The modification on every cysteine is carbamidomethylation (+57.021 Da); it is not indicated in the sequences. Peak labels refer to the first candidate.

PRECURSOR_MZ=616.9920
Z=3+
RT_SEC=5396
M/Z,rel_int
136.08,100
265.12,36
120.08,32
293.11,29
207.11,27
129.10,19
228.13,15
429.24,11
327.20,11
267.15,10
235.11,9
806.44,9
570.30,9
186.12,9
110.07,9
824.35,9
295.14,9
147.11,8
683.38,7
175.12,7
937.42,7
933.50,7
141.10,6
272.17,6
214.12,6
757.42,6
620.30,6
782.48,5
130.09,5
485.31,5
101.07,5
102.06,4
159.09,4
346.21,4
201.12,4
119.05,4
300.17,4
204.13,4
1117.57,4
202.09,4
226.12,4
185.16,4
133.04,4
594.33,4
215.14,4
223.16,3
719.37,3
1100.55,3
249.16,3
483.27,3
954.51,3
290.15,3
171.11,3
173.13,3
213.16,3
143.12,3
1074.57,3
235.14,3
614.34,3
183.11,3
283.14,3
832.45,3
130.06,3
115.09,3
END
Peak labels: {"101.07": "Imm-Q", "102.06": "Imm-E", "110.07": "Imm-H", "129.10": "y1-H2O", "130.09": "y1-NH3", "136.08": "Imm-Y", "147.11": "y1", "173.13": "int. IS-CO", "183.11": "int. IS-H2O", "185.16": "int. VL-CO", "186.12": "int. NV-CO", "201.12": "int. IS", "213.16": "int. VL", "214.12": "int. NV", "228.13": "int. IN", "265.12": "a2", "293.11": "b2", "327.20": "int. INV", "346.21": "y3", "483.27": "y4", "570.30": "y5", "683.38": "y6", "954.51": "y8", "1100.55": "y9-NH3", "1117.57": "y9"}
Best candidate: YEINVLYN(+0.98)RISHAQK (firm, 98%)
Elemental formula: C83H129N23O25
Monoisotopic mass: 1847.9530 Da
Taxon: Homo sapiens
Observed mass: 1847.954 Da

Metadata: Species: Homo sapiens. Sample conditions: method: strong cation exchange fractionation; extract: strong cation exchange peptide fraction; fraction: SCX fraction X. Cleaved with trypsin. Fragmentation was carried out by HCD.